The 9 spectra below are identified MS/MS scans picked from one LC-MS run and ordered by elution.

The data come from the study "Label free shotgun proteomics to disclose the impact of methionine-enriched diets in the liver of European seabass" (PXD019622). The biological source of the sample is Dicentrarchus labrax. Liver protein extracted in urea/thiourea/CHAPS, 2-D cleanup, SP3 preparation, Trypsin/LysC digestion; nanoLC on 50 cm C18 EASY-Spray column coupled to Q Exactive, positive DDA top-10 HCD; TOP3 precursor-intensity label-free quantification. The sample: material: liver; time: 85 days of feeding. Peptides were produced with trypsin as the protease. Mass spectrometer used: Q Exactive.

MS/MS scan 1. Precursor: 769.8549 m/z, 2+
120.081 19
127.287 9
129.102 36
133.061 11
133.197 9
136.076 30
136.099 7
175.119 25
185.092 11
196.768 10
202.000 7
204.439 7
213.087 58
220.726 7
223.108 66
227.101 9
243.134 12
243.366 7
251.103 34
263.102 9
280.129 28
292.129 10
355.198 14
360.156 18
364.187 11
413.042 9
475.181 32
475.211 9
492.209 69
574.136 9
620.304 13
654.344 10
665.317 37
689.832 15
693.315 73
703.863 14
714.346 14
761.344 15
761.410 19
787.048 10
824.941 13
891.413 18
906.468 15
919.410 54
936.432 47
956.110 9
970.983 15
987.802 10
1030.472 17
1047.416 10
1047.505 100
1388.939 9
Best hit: RAGC[Carbamidomethyl]TFPEKPDFN
How sure: 0.90
Neutral mass: 1537.695 Da | Residues the ladder does not order: R1-F6, P7-E8, P10-D11
Matched peaks:
immonium F: 120.081
y1: 133.061
y2-NH3: 263.102
y2: 280.129
internal PEK: 355.198
internal PDF: 360.156
y4-NH3: 475.181
y4: 492.209
y5: 620.304
a6: 665.317
b6: 693.315
internal PEKPDF: 714.346
prec-NH3++: 761.344
a8: 891.413
b8: 919.410
b9-NH3: 1030.472
b9: 1047.505

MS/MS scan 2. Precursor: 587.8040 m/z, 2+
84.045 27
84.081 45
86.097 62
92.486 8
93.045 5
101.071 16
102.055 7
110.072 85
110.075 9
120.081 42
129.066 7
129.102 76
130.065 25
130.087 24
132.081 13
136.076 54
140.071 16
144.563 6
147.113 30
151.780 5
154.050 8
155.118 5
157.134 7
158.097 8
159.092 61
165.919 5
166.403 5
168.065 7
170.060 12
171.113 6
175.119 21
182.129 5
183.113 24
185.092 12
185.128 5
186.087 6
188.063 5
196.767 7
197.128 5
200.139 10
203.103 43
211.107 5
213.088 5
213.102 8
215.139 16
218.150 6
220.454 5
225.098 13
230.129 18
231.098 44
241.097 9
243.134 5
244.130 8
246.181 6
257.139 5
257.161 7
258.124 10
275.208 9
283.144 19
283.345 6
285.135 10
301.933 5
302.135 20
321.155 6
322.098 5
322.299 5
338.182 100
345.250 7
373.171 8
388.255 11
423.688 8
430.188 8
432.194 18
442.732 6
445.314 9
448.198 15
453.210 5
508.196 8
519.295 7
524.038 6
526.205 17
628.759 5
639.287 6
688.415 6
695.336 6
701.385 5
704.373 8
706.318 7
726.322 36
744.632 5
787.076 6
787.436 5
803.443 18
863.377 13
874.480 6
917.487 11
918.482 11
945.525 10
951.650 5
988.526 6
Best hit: WANDGWGLKK
How sure: 0.99
Neutral mass: 1173.593 Da | Residues the ladder does not order: G5-W6, G7-L8
Matched peaks:
immonium K-NH3: 84.081
immonium L/I: 86.097
y1-H2O: 129.102
y1-NH3: 130.087
y1: 147.113
immonium W: 159.092
a2: 230.129
b2: 258.124
y2: 275.208
y4: 445.314
b5-H2O: 526.205
y6: 688.415
y7: 803.443
y8: 917.487
y8 M+1: 918.482
y9: 988.526

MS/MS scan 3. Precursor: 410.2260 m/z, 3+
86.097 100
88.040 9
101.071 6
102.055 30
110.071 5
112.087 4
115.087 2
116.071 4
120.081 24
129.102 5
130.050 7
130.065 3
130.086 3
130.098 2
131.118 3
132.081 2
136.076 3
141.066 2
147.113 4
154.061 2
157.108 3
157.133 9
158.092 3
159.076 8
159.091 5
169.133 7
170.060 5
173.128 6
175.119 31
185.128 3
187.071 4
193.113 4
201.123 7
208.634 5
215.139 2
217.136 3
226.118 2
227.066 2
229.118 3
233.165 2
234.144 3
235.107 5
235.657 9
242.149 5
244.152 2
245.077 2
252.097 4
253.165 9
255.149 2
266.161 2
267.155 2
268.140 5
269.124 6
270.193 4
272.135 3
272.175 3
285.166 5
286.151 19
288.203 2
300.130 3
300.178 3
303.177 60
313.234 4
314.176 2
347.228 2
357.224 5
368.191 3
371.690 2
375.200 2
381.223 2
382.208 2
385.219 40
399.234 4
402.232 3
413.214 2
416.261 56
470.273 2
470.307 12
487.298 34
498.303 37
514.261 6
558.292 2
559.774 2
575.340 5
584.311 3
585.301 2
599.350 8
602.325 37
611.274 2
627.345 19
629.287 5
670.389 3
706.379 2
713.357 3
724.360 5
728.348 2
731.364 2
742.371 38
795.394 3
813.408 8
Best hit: IDREEVAQLR
How sure: 0.99
Neutral mass: 1227.656 Da | Residues the ladder does not order: E5-V6
Matched peaks:
immonium L/I: 86.097
immonium D: 88.040
immonium Q: 101.071
immonium E: 102.055
immonium R-NH3: 112.087
y1-H2O: 157.108
y1-NH3: 158.092
y1: 175.119
b3++: 193.113
a2: 201.123
y3++: 208.634
b2: 229.118
internal QL: 242.149
y4++: 244.152
internal RE-H2O: 268.140
y2-H2O: 270.193
internal DR: 272.135
internal RE: 286.151
y2: 288.203
a3: 357.224
b3-NH3: 368.191
b6++: 371.690
b3: 385.219
y3-NH3: 399.234
y3: 416.261
y4-NH3: 470.273
y4: 487.298
b4: 514.261
y9++: 558.292
b6-H2O: 724.360
b6: 742.371
b7-H2O: 795.394
b7: 813.408

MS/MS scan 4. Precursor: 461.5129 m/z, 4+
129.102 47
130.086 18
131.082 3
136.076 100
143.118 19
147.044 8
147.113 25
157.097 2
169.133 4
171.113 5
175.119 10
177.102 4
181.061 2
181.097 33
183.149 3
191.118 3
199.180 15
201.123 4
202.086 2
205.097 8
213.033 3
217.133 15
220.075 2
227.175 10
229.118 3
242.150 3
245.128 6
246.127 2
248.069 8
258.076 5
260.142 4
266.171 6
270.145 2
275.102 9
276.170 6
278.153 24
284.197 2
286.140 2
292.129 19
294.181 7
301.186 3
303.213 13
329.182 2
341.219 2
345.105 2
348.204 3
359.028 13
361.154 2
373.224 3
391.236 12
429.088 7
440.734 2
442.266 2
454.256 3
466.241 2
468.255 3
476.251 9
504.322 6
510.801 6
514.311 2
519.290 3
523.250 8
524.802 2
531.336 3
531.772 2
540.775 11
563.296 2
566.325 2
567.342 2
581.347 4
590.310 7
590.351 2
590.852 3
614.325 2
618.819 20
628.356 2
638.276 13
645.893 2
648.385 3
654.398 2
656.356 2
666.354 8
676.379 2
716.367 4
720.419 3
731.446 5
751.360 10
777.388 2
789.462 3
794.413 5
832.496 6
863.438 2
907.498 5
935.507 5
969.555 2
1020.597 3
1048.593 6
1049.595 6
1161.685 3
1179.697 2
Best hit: YQPFKPLHTGGIIIMK
How sure: 0.99
Neutral mass: 1842.022 Da | Residues the ladder does not order: Y1-Q2, P3-F4, P6-L7, G10-I12
Matched peaks:
y1-H2O: 129.102
y1-NH3: 130.086
immonium Y: 136.076
y1: 147.113
y2-H2O: 260.142
b2-NH3: 275.102
y2: 278.153
internal GII: 284.197
b2: 292.129
internal TGGI: 329.182
internal GGII: 341.219
internal PLH: 348.204
y3-H2O: 373.224
y3: 391.236
y4: 504.322
internal PLHTGG: 563.296
y11-H2O++: 581.347
y11++: 590.351
y11++ M+1: 590.852
y12++: 654.398
internal PFKPLH: 720.419
y7: 731.446
y8: 832.496
y9: 969.555
y11-H2O: 1161.685
y11: 1179.697

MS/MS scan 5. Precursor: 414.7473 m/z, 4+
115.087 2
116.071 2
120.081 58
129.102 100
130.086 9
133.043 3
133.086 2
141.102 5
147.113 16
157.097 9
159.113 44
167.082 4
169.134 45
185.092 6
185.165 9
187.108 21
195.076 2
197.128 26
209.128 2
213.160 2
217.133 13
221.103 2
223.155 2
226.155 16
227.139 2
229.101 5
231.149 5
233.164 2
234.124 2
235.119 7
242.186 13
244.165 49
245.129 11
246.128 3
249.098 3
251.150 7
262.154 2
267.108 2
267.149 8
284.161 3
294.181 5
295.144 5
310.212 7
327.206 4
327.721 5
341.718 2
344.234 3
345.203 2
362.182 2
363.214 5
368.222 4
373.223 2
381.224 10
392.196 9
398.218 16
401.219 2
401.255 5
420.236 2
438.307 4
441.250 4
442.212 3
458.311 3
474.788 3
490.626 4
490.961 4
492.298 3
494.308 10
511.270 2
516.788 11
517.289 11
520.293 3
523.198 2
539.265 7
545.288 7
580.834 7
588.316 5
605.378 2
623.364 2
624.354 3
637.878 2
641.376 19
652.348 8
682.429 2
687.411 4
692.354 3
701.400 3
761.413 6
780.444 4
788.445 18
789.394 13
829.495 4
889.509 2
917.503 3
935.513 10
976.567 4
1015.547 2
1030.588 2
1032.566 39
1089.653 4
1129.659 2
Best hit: VSPVLKPFFFLHPK
How sure: 0.99
Neutral mass: 1654.960 Da | Residues the ladder does not order: V1-S2, V4-L5
Matched peaks:
immonium F: 120.081
y1-H2O: 129.102
y1-NH3: 130.086
y1: 147.113
a2: 159.113
b2: 187.108
y2-H2O: 226.155
y2-NH3: 227.139
y2: 244.165
b3: 284.161
internal PVL: 310.212
y3-H2O: 363.214
y12++++: 368.222
internal KPF: 373.223
y3: 381.224
internal PFF: 392.196
internal FLH: 398.218
internal PVLK: 438.307
internal FFF: 442.212
y12+++: 490.626
y12+++ M+1: 490.961
y4: 494.308
y8++: 516.788
y8++ M+1: 517.289
internal KPFF: 520.293
internal PFFF: 539.265
internal FFLH: 545.288
y9++: 580.834
y5-NH3: 624.354
y5: 641.376
internal PFFFL: 652.348
internal PVLKPF: 682.429
y6: 788.445
y7: 935.513
y8-NH3: 1015.547
y8: 1032.566

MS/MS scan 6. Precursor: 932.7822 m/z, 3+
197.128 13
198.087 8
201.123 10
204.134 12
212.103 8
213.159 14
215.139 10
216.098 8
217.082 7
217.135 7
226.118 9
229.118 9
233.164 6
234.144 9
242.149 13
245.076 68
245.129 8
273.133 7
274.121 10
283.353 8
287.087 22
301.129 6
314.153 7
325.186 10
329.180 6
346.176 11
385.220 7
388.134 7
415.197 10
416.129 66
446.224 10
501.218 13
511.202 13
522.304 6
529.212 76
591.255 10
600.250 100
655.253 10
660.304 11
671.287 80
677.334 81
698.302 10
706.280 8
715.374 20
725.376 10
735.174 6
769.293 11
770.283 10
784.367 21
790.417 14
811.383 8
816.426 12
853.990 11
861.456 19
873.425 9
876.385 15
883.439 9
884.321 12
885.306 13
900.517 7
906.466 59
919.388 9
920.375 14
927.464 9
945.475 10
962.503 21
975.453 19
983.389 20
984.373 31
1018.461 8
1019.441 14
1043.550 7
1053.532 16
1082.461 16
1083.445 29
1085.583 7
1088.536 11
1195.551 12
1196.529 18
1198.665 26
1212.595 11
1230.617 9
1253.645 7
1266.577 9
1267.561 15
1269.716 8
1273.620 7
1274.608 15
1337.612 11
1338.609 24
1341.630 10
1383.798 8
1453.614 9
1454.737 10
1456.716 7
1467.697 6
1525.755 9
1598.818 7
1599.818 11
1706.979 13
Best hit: VAANSGFDVLC[Carbamidomethyl]HALESYTALPYNQR
How sure: 0.90
Neutral mass: 2795.325 Da | Residues the ladder does not order: V1-A3, N4-H12, S16-Y17, P21-R25
Matched peaks:
b3: 242.149
y5-NH3: 660.304
y5: 677.334
b15-NH3++: 784.367
y6: 790.417
y7: 861.456
y8-NH3: 945.475
y8: 962.503
y10: 1212.595
y11: 1341.630
y12: 1454.737
y13: 1525.755

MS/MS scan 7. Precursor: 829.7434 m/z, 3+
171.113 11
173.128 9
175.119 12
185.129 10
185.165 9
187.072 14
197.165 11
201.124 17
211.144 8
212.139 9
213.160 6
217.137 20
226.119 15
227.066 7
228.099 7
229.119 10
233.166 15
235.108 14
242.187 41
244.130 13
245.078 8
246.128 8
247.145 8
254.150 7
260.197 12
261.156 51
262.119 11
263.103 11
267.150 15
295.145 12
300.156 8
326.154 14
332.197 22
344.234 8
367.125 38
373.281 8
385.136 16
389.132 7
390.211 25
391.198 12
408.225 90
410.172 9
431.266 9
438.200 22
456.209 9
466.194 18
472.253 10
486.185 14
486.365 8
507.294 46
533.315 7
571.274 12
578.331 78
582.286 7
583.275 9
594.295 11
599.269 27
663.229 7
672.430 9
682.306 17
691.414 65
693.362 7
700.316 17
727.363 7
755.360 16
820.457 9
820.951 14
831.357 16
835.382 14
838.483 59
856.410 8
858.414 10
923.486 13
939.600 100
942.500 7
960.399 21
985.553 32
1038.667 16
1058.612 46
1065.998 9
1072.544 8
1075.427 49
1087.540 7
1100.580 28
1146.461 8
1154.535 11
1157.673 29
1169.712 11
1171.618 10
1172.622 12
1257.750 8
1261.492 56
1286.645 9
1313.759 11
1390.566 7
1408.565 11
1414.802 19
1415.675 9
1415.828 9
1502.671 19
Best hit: IKPPMC[Carbamidomethyl]ITMEDADFFLAVFNK
How sure: 0.99
Neutral mass: 2486.208 Da | Residues the ladder does not order: I1-K2, P3-C6, I7-M9, N20-K21
Matched peaks:
b2: 242.187
y2-NH3: 244.130
y4++: 254.150
y2: 261.156
internal PPM: 326.154
internal FLA: 332.197
internal PMC[Carbamidomethyl]: 389.132
y3-NH3: 391.198
y3: 408.225
internal DFF: 410.172
internal FLAV: 431.266
internal PPMC[Carbamidomethyl]: 486.185
y4: 507.294
y5: 578.331
internal PPMC[Carbamidomethyl]I: 599.269
y6: 691.414
internal PPMC[Carbamidomethyl]IT: 700.316
b6: 727.363
y7: 838.483
b8-H2O: 923.486
y8: 985.553
y18-H2O++: 1065.998
b9: 1072.544
y9: 1100.580
y10: 1171.618
y10 M+1: 1172.622
y11: 1286.645
y12: 1415.675
b13: 1502.671

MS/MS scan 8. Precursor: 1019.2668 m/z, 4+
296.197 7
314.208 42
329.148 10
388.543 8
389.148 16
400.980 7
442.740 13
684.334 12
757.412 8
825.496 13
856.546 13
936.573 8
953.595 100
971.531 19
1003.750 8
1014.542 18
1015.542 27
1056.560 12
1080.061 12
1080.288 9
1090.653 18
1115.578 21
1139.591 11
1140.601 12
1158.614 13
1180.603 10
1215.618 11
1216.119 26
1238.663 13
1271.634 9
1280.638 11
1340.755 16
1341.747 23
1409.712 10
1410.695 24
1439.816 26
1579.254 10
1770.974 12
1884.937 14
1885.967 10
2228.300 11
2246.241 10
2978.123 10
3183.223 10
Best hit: TVLLTNDLTDAVMQEAEAMSC[Carbamidomethyl]DLIVSYHPPLFRPVK
How sure: 0.90
Neutral mass: 4073.038 Da | Residues the ladder does not order: T1-L3, L4-D7, L8-T9, D10-E15, A16-E17, S20-I24, S26-Y27, P30-K36
Matched peaks:
b3-H2O: 296.197
b3: 314.208
internal QEA: 329.148
internal MQE: 389.148
b7: 757.412
y7: 856.546
y8-NH3: 936.573
y8: 953.595
b9: 971.531
y17++: 1014.542
y18++: 1080.061
y9: 1090.653
y19++: 1115.578
b11-H2O: 1139.591
b11-H2O M+1: 1140.601
y21++: 1215.618
y21++ M+1: 1216.119
b12-H2O: 1238.663
y22-NH3++: 1271.634
y11: 1340.755
y11 M+1: 1341.747
y12: 1439.816

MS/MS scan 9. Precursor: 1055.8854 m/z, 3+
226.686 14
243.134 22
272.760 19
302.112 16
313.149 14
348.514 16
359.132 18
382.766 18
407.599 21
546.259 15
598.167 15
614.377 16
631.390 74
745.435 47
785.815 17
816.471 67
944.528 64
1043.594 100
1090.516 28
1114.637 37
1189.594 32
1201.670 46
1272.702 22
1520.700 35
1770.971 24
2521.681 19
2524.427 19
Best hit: ILQDYGDWVVFDSIIEASAVQANPFVLR
How sure: 0.90
Neutral mass: 3164.634 Da | Residues the ladder does not order: I1-V9, F11-E16, P24-R28
Matched peaks:
internal IE: 243.134
internal DW: 302.112
internal GDW: 359.132
y5: 631.390
y6: 745.435
y7: 816.471
y8: 944.528
y9: 1043.594
b9: 1090.516
y10: 1114.637
b10: 1189.594
y11: 1201.670
y12: 1272.702
b13-H2O: 1520.700